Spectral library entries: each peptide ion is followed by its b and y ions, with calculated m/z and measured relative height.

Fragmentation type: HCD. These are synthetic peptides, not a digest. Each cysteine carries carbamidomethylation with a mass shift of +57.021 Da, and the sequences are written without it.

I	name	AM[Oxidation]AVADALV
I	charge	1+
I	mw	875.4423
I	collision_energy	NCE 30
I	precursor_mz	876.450
219.080|0.480 [b(2)]
290.117|1.000 [b(3)]
389.185|0.480 [b(4)]
460.222|0.220 [b(5)]
575.249|0.230 [b(6)]
646.286|0.280 [b(7)]
759.371|0.130 [b(8)]

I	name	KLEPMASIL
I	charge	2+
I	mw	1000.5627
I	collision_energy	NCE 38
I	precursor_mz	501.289
132.102|1.000 [y(1)]
242.186|0.080 [b(2)]
245.186|0.140 [y(2)]
371.229|0.330 [b(3)]
468.282|0.160 [b(4)]
599.322|0.250 [b(5)]
670.359|0.340 [b(6)]
757.391|0.540 [b(7)]
870.475|0.070 [b(8)]

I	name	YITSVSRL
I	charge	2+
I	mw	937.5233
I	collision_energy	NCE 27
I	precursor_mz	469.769
132.102|0.010 [y(1)]
277.155|0.120 [b(2)]
375.235|0.040 [y(3)]
378.202|0.020 [b(3)]
474.303|0.050 [y(4)]
561.336|0.150 [y(5)]
662.383|1.000 [y(6)]
775.467|0.060 [y(7)]

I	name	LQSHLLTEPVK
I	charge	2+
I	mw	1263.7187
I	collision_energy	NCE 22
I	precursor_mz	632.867
147.113|0.333 [y(1)]
242.150|0.667 [b(2)]
343.234|0.333 [y(3)]
512.295|0.667 [y(9)++]
686.408|0.333 [y(6)]
1023.583|1.000 [y(9)]

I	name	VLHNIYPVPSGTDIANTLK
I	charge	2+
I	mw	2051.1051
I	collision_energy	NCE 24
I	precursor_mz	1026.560
147.113|0.020 [y(1)]
260.197|0.010 [y(2)]
350.219|0.210 [b(3)]
361.245|0.030 [y(3)]
464.262|0.250 [b(4)]
475.287|0.020 [y(4)]
546.325|0.040 [y(5)]
577.346|0.620 [b(5)]
659.409|0.060 [y(6)]
738.391|0.010 [y(14)++]
740.409|0.720 [b(6)]
774.436|0.010 [y(7)]
837.462|0.030 [b(7)]
896.965|0.010 [b(17)++]
920.484|0.340 [y(17)++]
932.505|0.020 [y(9)]
936.530|0.200 [b(8)]
953.507|0.020 [b(18)++]
977.026|0.020 [y(18)++]
1019.537|0.030 [y(10)]
1116.589|0.400 [y(11)]
1215.658|0.030 [y(12)]
1312.711|1.000 [y(13)]
1393.711|0.020 [b(13)]
1475.774|0.520 [y(14)]
1506.795|0.010 [b(14)]
1588.858|0.100 [y(15)]
1702.901|0.100 [y(16)]

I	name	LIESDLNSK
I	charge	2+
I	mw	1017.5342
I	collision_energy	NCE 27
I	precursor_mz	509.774
227.175|0.260 [b(2)]
234.145|0.020 [y(2)]
348.188|0.040 [y(3)]
356.218|0.020 [b(3)]
453.232|0.030 [y(8)++]
461.272|0.040 [y(4)]
576.299|0.030 [y(5)]
663.331|0.200 [y(6)]
792.373|1.000 [y(7)]
905.457|0.100 [y(8)]

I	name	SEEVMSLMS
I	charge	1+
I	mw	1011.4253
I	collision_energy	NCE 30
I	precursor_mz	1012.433
217.082|0.340 [b(2)]
237.090|0.110 [y(2)]
346.124|1.000 [b(3)]
445.193|0.580 [b(4)]
576.233|0.100 [b(5)]
663.265|0.110 [b(6)]
776.349|0.060 [b(7)]

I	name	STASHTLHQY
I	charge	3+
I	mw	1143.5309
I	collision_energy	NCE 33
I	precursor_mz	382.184
182.081|0.902 [y(1)]
189.087|0.623 [b(2)]
310.140|0.459 [y(2)]
399.698|0.508 [y(6)++]
443.214|0.344 [y(7)++]
447.199|1.000 [y(3)]
478.733|0.279 [y(8)++]
484.215|0.049 [b(5)]
529.257|0.115 [y(9)++]
560.283|0.279 [y(4)]
585.263|0.131 [b(6)]
661.330|0.492 [y(5)]
798.389|0.148 [y(6)]
885.421|0.131 [y(7)]

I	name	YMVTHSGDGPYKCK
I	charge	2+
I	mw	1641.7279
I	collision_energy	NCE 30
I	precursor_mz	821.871
147.113|0.050 [y(1)]
295.111|0.810 [b(2)]
307.143|1.000 [y(2)]
394.180|0.160 [b(3)]
435.238|0.240 [y(3)]
495.227|0.090 [b(4)]
574.761|0.350 [y(10)++]
625.285|0.450 [y(11)++]
632.286|0.200 [b(5)]
674.819|0.450 [y(12)++]
695.354|0.090 [y(5)]
719.318|0.220 [b(6)]
740.340|0.130 [y(13)++]
748.818|0.130 [b(13)++]
752.376|0.820 [y(6)]
867.403|0.060 [y(7)]
891.367|0.440 [b(8)]
924.424|0.320 [y(8)]
948.388|0.130 [b(9)]
1011.456|0.670 [y(9)]
1148.515|0.420 [y(10)]
1208.504|0.220 [b(11)]
1249.563|0.480 [y(11)]
1336.599|0.200 [b(12)]
1348.631|0.160 [y(12)]

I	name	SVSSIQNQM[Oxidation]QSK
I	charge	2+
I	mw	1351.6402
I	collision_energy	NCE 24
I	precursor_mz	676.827
147.113|0.070 [y(1)]
187.108|0.290 [b(2)]
234.145|0.150 [y(2)]
274.140|0.160 [b(3)]
361.172|0.090 [b(4)]
362.203|0.090 [y(3)]
440.203|0.090 [y(7)++]
474.256|0.110 [b(5)]
496.745|0.120 [y(8)++]
509.239|0.170 [y(4)]
540.261|0.140 [y(9)++]
583.777|0.990 [y(10)++]
602.314|0.090 [b(6)]
633.311|0.020 [y(11)++]
637.297|0.160 [y(5)]
716.357|0.030 [b(7)]
751.340|0.630 [y(6)]
844.416|0.040 [b(8)]
879.399|1.000 [y(7)]
991.451|0.050 [b(9)]
992.483|0.250 [y(8)]
1079.515|0.260 [y(9)]
1119.510|0.060 [b(10)]
1166.547|0.570 [y(10)]
1206.542|0.060 [b(11)]

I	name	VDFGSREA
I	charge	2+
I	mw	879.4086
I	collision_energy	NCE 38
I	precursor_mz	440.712
215.103|0.190 [b(2)]
219.098|0.020 [y(2)]
375.199|0.030 [y(3)]
462.231|0.130 [y(4)]
519.252|0.740 [y(5)]
666.321|1.000 [y(6)]
781.348|0.500 [y(7)]

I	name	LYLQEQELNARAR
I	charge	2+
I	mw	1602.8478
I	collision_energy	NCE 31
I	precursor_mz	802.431
175.119|0.591 [y(1)]
246.156|0.136 [y(2)]
277.155|1.000 [b(2)]
390.239|0.295 [b(3)]
479.265|0.705 [y(8)++]
518.297|0.091 [b(4)]
607.815|0.182 [y(10)++]
647.340|0.136 [b(5)]
664.357|0.864 [y(11)++]
700.421|0.295 [y(6)]
745.889|0.386 [y(12)++]
829.464|0.114 [y(7)]
904.441|0.091 [b(7)]
957.522|0.136 [y(8)]
1086.565|0.159 [y(9)]
1429.743|0.136 [b(12)]